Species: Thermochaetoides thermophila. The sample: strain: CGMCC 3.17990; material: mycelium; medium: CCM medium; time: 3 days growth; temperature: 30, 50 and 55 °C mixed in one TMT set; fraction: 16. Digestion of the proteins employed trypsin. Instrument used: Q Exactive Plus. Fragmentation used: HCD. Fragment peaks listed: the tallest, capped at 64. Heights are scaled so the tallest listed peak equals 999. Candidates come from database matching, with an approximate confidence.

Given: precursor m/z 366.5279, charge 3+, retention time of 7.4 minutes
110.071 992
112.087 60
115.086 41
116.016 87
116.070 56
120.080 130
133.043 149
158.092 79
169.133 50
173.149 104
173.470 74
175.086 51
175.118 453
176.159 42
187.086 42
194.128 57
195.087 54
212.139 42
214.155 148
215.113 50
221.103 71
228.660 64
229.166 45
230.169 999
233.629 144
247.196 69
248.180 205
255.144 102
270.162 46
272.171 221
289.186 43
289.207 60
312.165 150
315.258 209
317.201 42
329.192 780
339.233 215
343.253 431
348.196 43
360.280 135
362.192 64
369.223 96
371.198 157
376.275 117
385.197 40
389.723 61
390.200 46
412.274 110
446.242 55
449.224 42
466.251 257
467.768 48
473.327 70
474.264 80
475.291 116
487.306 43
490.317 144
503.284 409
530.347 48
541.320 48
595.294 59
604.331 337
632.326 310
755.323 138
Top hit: [+229.1629]-IC[+57.0215]EHGPR - near certain
Mods: a TMT 6/10/11-plex tag on the N-terminus and carbamidomethylation on C2 | Theoretical neutral mass: 1096.5651 Da | Cleavages seen: 6 of 6 | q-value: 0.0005 | Measured neutral mass: 1096.562 Da | Order taken from the database: none
Assigned peaks:
mz,ion
175.12,y1
272.17,y2
329.19,y3
466.25,y4
233.63,y4++
595.29,y5
755.32,y6
343.25,b1
503.28,b2
632.33,b3
385.20,b4++
158.09,y1-NH3
255.14,y2-NH3
312.17,y3-NH3
449.22,y4-NH3
315.26,a1
475.29,a2
604.33,a3
195.09,int(HG)
110.07,imm H
112.09,imm R-NH3
133.04,imm C(cam)
230.17,cleaved tag